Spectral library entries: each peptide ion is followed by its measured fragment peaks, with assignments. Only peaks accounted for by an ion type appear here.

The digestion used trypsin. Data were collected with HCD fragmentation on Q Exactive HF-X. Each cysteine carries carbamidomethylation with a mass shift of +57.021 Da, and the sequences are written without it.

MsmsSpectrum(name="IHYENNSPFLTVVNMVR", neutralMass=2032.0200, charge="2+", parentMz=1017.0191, moz=np.array([175.119, 223.155, 251.150, 301.129, 414.214, 519.276, 543.255, 618.336, 818.451, 960.460, 1008.513, 1175.662, 1262.689, 1376.721, 1490.764, 1619.817, 1765.861]), relInt=np.array([20, 24, 100, 15, 47, 19, 21, 15, 25, 27, 32, 87, 22, 28, 34, 38, 13]), annotation=["y1", "a2", "b2", "internal HY", "b3", "y4", "b4", "y5", "y7", "y16^2", "precursor-17^2", "y10", "y11", "y12", "y13", "y14", "y15-17"])
Confidence: 99%

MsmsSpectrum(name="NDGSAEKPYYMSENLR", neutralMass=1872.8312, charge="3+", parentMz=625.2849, moz=np.array([136.076, 158.092, 175.119, 202.082, 213.049, 230.077, 270.074, 287.102, 345.139, 402.247, 424.190, 531.294, 586.777, 618.319, 650.815, 749.357, 794.379, 822.892, 912.418, 945.404, 1075.499, 1172.540, 1300.641]), relInt=np.array([48, 4, 31, 17, 9, 35, 8, 4, 8, 9, 9, 12, 10, 58, 8, 45, 6, 16, 24, 5, 15, 100, 6]), annotation=["immonium Y", "y1-17", "y1", "a2", "b2-17", "b2", "b3-17", "b3", "internal GSAE", "y3", "internal PYY", "y4", "y9^2", "y5", "y10^2", "y6", "y13^2", "y14^2", "y7", "b9-17", "y8", "y9", "y10"])
Confidence: 99%

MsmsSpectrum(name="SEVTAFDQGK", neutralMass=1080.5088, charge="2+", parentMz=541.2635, moz=np.array([84.045, 84.081, 88.040, 101.071, 102.055, 120.081, 129.102, 130.086, 147.113, 189.087, 204.134, 217.081, 298.139, 315.165, 316.150, 332.193, 334.139, 447.220, 594.288, 647.318, 665.324, 766.372, 865.444]), relInt=np.array([6, 26, 3, 9, 7, 23, 47, 16, 31, 56, 7, 100, 4, 11, 10, 12, 6, 12, 19, 7, 22, 42, 23]), annotation=["immonium E-18", "immonium K-17", "immonium D", "immonium Q", "immonium E", "immonium F", "y1-18", "y1-17", "y1", "a2", "y2", "b2", "b3-18", "y3-17", "b3", "y3", "internal AFD", "y4", "y5", "y6-18", "y6", "y7", "y8"])
Confidence: 99%

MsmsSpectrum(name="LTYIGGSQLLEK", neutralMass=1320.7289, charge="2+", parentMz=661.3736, moz=np.array([101.071, 102.055, 129.102, 130.086, 136.076, 143.117, 147.113, 171.112, 187.144, 197.129, 199.180, 215.138, 216.098, 227.175, 228.133, 237.123, 242.149, 249.159, 258.145, 265.117, 276.154, 277.154, 334.176, 360.191, 378.200, 389.239, 502.324, 548.301, 717.408, 774.436, 831.457, 944.539, 1107.595]), relInt=np.array([5, 6, 21, 8, 100, 6, 13, 4, 21, 13, 4, 22, 4, 2, 3, 8, 4, 30, 6, 8, 4, 6, 2, 33, 8, 6, 5, 3, 4, 7, 58, 19, 14]), annotation=["immonium Q", "immonium E", "y1-18", "y1-17", "immonium Y", "internal IG-28", "y1", "internal IG", "a2", "b2-18", "internal LL-28", "b2", "internal SQ", "internal LL", "internal IGG", "internal TY-28", "internal QL", "internal YI-28", "y2-18", "internal TY", "y2", "internal YI", "internal YIG", "b3-18", "b3", "y3", "y4", "b5", "y6", "y7", "y8", "y9", "y10"])
Confidence: 99%

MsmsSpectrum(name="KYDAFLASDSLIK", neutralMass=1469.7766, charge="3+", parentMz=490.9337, moz=np.array([120.081, 129.102, 130.086, 136.075, 147.112, 187.142, 260.197, 272.087, 290.098, 350.132, 389.183, 390.160, 403.180, 407.188, 460.314, 478.228, 575.332, 597.301, 607.285, 625.297, 662.372, 710.382, 715.393, 733.408, 738.375]), relInt=np.array([100, 33, 16, 32, 30, 6, 14, 4, 6, 5, 4, 4, 5, 7, 12, 14, 10, 13, 5, 48, 36, 4, 6, 40, 14]), annotation=["immonium F", "y1-18", "y1-17", "immonium Y", "y1", "y3^2", "y2", "internal SDS-18", "internal SDS", "internal YDA", "b3-18", "b3-17", "internal SDSL", "b3", "y4", "b4", "y5", "b11-18^2", "b5-18", "b5", "y6", "a6", "y7-18", "y7", "b6"])
Confidence: 99%